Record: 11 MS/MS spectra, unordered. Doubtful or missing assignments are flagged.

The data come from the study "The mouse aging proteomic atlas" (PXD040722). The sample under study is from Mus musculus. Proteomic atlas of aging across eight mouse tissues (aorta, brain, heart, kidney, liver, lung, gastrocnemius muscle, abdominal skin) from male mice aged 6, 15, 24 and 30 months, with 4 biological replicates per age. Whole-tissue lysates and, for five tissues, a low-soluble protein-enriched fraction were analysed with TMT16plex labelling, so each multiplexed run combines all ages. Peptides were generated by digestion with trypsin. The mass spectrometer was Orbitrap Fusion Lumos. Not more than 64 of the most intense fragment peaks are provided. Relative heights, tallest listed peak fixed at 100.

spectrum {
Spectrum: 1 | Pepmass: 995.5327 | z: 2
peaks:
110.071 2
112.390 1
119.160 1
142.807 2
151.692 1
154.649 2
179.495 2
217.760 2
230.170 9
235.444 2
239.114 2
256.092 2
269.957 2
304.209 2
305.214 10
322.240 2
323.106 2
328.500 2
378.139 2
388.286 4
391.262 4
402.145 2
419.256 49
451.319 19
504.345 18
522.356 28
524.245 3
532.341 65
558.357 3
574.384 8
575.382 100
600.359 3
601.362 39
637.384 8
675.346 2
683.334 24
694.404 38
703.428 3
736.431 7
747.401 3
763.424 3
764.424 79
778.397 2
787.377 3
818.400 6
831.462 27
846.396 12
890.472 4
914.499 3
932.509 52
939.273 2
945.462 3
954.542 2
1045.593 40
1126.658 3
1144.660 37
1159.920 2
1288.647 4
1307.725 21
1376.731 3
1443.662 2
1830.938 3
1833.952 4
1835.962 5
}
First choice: [+304.2071]-NIC[+47.9847]YVITHGDAK[+304.2071] (40%)
Interpreted peaks:
mz,ion
110.071,imm H
239.114,internal TH
305.214,cleaved tag
391.262,a1
419.256,b1
451.319,y1
504.345,a2
522.356,y2
532.341,b2
637.384,y3
683.334,b3
694.404,y4
818.400,a4
831.462,y5
846.396,b4
914.499,y6-H2O
932.509,y6
945.462,b5
1045.593,y7
1126.658,y8-H2O
1144.660,y8
1307.725,y9

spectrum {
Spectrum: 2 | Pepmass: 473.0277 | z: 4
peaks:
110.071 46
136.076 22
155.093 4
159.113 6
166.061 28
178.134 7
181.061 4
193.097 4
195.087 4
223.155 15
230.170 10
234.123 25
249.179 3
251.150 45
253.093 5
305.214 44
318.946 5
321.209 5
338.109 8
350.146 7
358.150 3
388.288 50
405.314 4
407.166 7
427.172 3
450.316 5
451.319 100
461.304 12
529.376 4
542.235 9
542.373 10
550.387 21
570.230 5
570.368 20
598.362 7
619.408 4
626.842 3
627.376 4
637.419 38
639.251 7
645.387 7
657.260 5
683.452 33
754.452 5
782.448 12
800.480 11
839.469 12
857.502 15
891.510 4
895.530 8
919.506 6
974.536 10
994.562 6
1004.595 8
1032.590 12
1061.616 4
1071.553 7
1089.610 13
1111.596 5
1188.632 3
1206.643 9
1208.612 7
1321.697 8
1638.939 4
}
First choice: IHK(tmtpro)PDHGYSVK(tmtpro) (99%)
Chemical formula: C74[13C]14H139N19[15N]4O22 | Share of listed intensity explained: 67% | Bond coverage: 8 of 10 | Taxon: Mus musculus
Interpreted peaks:
mz,ion
110.071,imm H
136.076,imm Y
195.087,internal HG
223.155,a2
251.150,b2
253.093,internal DH
305.214,cleaved tag
350.146,internal PDH
358.150,internal HGY
407.166,internal PDHG
451.319,y1
542.373,internal HK(tmtpro)-CO
550.387,y2
570.230,internal PDHGY
570.368,internal HK(tmtpro)
619.408,y3-H2O
626.842,b8++
637.419,y3
645.387,internal K(tmtpro)PD
657.260,internal PDHGYS
683.452,b3
782.448,internal HK(tmtpro)PD
800.480,y4
857.502,y5
895.530,b5
994.562,y6
1004.595,a6
1032.590,b6
1061.616,a7
1089.610,b7
1188.632,y8-H2O
1206.643,y8
1321.697,b9-H2O
1638.939,y9

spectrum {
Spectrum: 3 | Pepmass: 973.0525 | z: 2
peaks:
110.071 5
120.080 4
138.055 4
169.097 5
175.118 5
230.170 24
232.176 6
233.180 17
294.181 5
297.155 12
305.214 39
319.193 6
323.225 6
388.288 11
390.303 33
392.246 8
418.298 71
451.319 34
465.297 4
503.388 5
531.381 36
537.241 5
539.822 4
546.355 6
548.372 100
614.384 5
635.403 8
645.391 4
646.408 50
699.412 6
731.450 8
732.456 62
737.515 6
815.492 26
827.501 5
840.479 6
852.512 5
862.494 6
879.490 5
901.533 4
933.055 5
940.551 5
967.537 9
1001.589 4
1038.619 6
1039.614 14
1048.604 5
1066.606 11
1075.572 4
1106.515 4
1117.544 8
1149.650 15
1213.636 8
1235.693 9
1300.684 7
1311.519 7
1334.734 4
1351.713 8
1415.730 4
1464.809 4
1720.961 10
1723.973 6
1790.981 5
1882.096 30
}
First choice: (tmtpro)-ILN(deam)SFSVM(ox)PSPK(tmtpro) (99%)
Chemical formula: C76[13C]14H147N15[15N]4O25S | Share of listed intensity explained: 64% | Bond coverage: 9 of 11 | Taxon: Mus musculus
Interpreted peaks:
mz,ion
120.080,imm F
305.214,cleaved tag
390.303,a1
418.298,b1
451.319,y1
503.388,a2
531.381,b2
548.372,y2
635.403,y3
646.408,b3
732.456,y4
815.492,y5-CH4SO
862.494,b5-H2O
879.490,y5
967.537,b6
1001.589,y7-CH4SO
1038.619,a7
1048.604,b7-H2O
1066.606,b7
1149.650,b8-CH4SO
1213.636,b8
1235.693,y9-CH4SO

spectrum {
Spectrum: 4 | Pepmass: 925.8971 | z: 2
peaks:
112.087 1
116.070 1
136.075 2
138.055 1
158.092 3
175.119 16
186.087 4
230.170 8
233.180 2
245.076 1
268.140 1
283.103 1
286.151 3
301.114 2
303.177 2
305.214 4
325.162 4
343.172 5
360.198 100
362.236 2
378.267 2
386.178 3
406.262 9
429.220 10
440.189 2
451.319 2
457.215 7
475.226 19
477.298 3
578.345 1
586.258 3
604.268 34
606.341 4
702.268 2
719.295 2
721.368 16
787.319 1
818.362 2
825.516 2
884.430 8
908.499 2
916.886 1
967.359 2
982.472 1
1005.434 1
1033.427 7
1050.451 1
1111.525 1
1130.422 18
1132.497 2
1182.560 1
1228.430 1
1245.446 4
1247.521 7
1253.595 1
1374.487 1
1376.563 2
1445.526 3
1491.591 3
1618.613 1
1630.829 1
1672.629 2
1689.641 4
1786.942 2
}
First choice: [+304.2071]-TAEDYC[+45.9877]VDEN[+0.9840]GQR (90%)
Taxon: Mus musculus
Interpreted peaks:
mz,ion
112.087,imm R-NH3
136.075,imm Y
158.092,y1-NH3
175.119,y1
186.087,internal GQ
245.076,internal ED
286.151,y2-NH3
301.114,internal N[+0.9840]GQ
303.177,y2
305.214,cleaved tag
343.172,y3-NH3
360.198,y3
378.267,a1
406.262,b1
457.215,y4-H2O
475.226,y4
477.298,b2
578.345,a3
586.258,y5-H2O
604.268,y5
606.341,b3
702.268,y6-NH3
719.295,y6
721.368,b4
818.362,y7
884.430,b5
916.886,precursor-H2O++
967.359,y8
1005.434,a6
1033.427,b6
1130.422,y9
1132.497,b7
1228.430,y10-NH3
1245.446,y10
1247.521,b8
1374.487,y11
1376.563,b9
1445.526,y12
1491.591,b10

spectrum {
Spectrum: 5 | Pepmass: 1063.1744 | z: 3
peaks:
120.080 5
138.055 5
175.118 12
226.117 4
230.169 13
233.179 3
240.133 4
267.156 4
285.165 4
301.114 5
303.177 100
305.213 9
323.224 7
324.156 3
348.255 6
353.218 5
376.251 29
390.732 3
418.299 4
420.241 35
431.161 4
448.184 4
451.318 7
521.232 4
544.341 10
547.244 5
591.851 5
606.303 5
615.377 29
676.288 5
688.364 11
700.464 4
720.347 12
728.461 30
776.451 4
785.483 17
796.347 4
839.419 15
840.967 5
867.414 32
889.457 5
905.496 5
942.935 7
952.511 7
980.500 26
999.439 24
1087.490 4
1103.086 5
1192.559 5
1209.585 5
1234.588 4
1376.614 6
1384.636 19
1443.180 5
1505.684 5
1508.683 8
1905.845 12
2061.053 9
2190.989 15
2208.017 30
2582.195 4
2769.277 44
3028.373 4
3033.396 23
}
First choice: (tmtpro)-N(deam)GENFIPPENETQGSLRPPEEEDQR (90%)
Chemical formula: C128[13C]7H208N36[15N]2O51 | Share of listed intensity explained: 51% | Bond coverage: 11 of 24 | Taxon: Mus musculus
Interpreted peaks:
mz,ion
120.080,imm F
175.118,y1
285.165,y2-H2O
301.114,internal GEN
303.177,y2
305.213,cleaved tag
324.156,internal PPE
420.241,b1
448.184,internal GENF
547.244,y4
606.303,b3
676.288,y5
720.347,b4
839.419,a5
867.414,b5
942.935,y16++
980.500,b6
999.439,y8
1234.588,y21++
1384.636,y24++
1443.180,b23++
2190.989,y19-NH3
2208.017,y19
2582.195,y22

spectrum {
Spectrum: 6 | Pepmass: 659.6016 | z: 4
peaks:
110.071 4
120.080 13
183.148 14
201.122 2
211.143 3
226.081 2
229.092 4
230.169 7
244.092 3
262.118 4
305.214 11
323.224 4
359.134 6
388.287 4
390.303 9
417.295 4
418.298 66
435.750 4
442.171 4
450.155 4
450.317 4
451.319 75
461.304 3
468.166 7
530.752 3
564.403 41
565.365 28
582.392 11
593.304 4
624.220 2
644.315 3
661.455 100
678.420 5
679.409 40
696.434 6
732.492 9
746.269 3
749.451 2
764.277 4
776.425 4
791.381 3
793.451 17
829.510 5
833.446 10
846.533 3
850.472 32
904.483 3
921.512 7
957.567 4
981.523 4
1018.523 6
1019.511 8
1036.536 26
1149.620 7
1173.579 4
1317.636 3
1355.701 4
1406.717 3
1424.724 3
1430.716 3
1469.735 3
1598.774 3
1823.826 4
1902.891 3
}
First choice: (tmtpro)-IFNNGADLSGITEENAPLK(tmtpro) and an aluminium ion in place of three protons (+23.958 Da), position not fixed by the fragments (90%)
Interpreted peaks:
mz,ion
120.080,imm F
183.148,internal PL-CO
201.122,internal LS
211.143,internal PL
226.081,internal EN-H2O
229.092,internal NN
244.092,internal EN
262.118,internal FN
305.214,cleaved tag
390.303,a1
418.298,b1
451.319,y1
564.403,y2
565.365,b2
661.455,y3
679.409,b3
732.492,y4
776.425,b4-NH3
793.451,b4
829.510,y5-NH3
833.446,b5-NH3
846.533,y5
850.472,b5
904.483,b6-NH3
921.512,b6
957.567,y6-H2O
1173.579,b8
1317.636,b10
1430.716,b11

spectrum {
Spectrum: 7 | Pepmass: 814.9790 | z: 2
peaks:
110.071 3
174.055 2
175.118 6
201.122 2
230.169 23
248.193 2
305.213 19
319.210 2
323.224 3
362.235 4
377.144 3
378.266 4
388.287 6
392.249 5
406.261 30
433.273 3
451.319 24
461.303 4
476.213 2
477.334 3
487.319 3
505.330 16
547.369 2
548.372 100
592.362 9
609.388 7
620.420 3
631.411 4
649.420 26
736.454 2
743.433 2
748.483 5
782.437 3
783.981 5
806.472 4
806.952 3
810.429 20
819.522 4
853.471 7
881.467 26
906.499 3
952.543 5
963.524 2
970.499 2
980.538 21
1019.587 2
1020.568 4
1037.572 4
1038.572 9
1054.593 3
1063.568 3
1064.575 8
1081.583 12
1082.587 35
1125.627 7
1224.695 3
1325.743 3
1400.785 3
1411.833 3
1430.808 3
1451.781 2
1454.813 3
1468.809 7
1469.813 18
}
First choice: (tmtpro)-TVSW(diox)AVTPK(tmtpro) (90%)
Chemical formula: C62[13C]14H123N13[15N]4O21 | Share of listed intensity explained: 64% | Bond coverage: 8 of 8
Interpreted peaks:
mz,ion
201.122,internal VT
305.213,cleaved tag
377.144,internal SW(diox)A
378.266,a1
406.261,b1
451.319,y1
476.213,internal VSW(diox)A
477.334,a2
487.319,b2-H2O
505.330,b2
548.372,y2
592.362,b3
631.411,y3-H2O
649.420,y3
748.483,y4
782.437,a4
806.472,precursor-NH3++
810.429,b4
819.522,y5
853.471,a5
881.467,b5
952.543,a6
980.538,b6
1019.587,y6-H2O
1020.568,y6-NH3
1063.568,b7-H2O
1081.583,b7

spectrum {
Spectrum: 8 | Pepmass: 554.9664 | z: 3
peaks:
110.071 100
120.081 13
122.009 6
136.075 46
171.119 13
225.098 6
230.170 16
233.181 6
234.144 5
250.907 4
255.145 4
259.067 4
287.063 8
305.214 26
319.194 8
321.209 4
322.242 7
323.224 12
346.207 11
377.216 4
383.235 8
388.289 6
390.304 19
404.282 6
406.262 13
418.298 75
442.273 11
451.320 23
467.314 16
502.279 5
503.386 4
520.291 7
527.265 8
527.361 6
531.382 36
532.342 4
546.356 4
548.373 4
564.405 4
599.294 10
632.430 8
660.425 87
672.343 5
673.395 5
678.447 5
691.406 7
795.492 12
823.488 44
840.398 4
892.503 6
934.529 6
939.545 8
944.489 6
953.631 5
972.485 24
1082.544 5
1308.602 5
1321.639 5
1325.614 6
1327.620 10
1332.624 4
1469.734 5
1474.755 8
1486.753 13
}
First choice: [+304.2071]-LIEYC[+45.9877]H[+15.9949]SK[+304.2071] (40%)
Interpreted peaks:
mz,ion
110.071,imm H
136.075,imm Y
305.214,cleaved tag
346.207,y3++
390.304,a1
418.298,b1
451.320,y1
503.386,a2
531.382,b2
632.430,a3
660.425,b3
673.395,y3-H2O
691.406,y3
795.492,a4
823.488,b4
840.398,y4
944.489,a5
972.485,b5

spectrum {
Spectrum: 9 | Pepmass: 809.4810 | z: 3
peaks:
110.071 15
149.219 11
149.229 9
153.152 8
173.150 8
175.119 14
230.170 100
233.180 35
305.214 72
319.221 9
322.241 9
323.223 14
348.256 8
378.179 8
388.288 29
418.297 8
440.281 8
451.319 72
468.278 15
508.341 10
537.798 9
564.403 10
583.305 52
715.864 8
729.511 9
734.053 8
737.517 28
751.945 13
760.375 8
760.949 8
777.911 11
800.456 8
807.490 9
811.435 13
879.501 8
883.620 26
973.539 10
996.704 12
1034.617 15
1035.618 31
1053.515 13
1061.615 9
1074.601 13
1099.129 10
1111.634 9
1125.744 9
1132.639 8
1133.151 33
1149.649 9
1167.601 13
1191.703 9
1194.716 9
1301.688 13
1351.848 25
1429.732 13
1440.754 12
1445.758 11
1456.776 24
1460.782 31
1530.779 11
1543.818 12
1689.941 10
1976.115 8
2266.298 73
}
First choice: [+304.2071]-K[+304.2071]C[+45.9877]STPEEIK[+304.2071]K[+304.2071] isolated at M+1 (90%)
Taxon: Mus musculus
Interpreted peaks:
mz,ion
305.214,cleaved tag
451.319,y1
537.798,b4++
737.517,b1
883.620,y2
973.539,b3
996.704,y3
1074.601,b4
1125.744,y4
1351.848,y6
1429.732,b7

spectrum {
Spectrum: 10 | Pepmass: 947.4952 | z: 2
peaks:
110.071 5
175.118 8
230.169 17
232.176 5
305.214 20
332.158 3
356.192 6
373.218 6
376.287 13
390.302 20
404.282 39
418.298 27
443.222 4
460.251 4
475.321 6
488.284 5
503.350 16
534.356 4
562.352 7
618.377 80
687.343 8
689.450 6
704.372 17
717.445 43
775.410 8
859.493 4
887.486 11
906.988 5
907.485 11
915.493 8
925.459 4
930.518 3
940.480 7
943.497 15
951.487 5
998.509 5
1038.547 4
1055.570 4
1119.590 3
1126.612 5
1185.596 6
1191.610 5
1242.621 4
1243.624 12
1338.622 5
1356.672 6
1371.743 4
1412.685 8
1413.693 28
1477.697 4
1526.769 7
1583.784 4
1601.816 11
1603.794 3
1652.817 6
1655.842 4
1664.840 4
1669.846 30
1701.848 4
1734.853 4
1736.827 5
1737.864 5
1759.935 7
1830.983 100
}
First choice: (tmtpro)-LGSM(ox)NQPAAPFSPTR (99%)
Chemical formula: C76[13C]7H133N21[15N]2O25S | Share of listed intensity explained: 28% | Bond coverage: 10 of 14 | Taxon: Mus musculus
Interpreted peaks:
mz,ion
175.118,y1
305.214,cleaved tag
332.158,internal PFS
356.192,y3-NH3
373.218,y3
390.302,a1
418.298,b1
443.222,y4-NH3
460.251,y4
475.321,b2
534.356,a3
562.352,b3
687.343,y6-NH3
704.372,y6
775.410,y7
887.486,b6-CH4SO
915.493,precursor-CH4SO++
943.497,y9
951.487,b6
1126.612,b9-CH4SO
1185.596,y11
1412.685,y14-CH4SO
1701.848,b14-H2O

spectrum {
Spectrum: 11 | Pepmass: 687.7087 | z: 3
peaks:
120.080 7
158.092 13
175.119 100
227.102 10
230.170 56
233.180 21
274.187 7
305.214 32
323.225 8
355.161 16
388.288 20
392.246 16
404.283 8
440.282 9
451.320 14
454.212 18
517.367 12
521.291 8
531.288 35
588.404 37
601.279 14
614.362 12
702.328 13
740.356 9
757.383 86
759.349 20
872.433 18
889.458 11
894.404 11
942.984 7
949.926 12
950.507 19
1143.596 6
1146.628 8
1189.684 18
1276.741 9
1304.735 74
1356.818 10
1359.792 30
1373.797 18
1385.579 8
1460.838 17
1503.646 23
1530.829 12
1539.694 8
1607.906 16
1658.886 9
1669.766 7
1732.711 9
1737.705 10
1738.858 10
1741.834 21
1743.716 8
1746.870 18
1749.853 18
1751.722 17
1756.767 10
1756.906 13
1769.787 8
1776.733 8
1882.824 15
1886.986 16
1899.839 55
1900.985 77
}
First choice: [+304.2071]-C[+45.9877]FTGLK[+304.2071]PEQVER (90%)
Taxon: Mus musculus
Interpreted peaks:
mz,ion
120.080,imm F
158.092,y1-NH3
175.119,y1
227.102,internal PE
305.214,cleaved tag
355.161,internal PEQ
454.212,b1
531.288,y4
601.279,b2
702.328,b3
740.356,y6-NH3
757.383,y6
759.349,b4
872.433,b5
1189.684,y7
1276.741,a6
1304.735,b6
1359.792,y9
1460.838,y10
1530.829,b8
1607.906,y11
1658.886,b9
1886.986,b11